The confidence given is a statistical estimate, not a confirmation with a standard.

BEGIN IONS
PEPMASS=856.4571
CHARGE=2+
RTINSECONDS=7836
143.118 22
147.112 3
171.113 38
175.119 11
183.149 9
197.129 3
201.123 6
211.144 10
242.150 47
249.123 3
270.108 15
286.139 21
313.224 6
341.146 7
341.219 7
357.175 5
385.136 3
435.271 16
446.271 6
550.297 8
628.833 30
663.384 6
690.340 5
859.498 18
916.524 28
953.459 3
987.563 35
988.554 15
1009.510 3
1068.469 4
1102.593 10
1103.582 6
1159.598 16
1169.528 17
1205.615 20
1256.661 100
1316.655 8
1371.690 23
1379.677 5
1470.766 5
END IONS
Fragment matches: 175.119 (y1 +R), 435.271 (y3 +FL), 550.297 (y4 +D), 663.384 (y5 +I), 859.498 (y7 +PV), 916.524 (y8 +G), 987.563 (y9 +A), 1102.593 (y10 +D), 1159.598 (y11 +G), 1256.661 (y12 +P), 628.833 (y12^2+), 1371.690 (y13 +D), 1470.766 (y14 +V), 171.113 (b2 +AV), 242.150 (b3 +A), 341.219 (b4 +V), 143.118 (a2), 313.224 (a4), 197.129 (int. PV), 270.108 (int. DPG), 286.139 (int. AVD), 341.146 (int. PGDA), 385.136 (int. DPGD)
What it could be:
#1 AVAVDPGDAGPVIDFLR | almost certain, 99%
Precursor mass error: +3.2 ppm
Bonds covered: 13 of 16
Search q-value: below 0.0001
Neutral mass: 1710.900 Da
Residues the ladder does not order: A1-V2, P11-V12, F15-L16

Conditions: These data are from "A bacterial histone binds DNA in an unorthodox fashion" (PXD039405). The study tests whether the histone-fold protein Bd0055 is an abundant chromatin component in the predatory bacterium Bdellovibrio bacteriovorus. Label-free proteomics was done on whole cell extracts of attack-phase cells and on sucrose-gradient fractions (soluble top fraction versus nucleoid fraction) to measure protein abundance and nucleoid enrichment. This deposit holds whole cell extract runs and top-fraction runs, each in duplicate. Recorded for this sample: organism: Bdellovibrio bacteriovorus; material: cells; extract: whole cell extract; method: Q Exactive, HCD, 120 min gradient. Enzyme used for proteolysis: trypsin. The fragments were produced by HCD.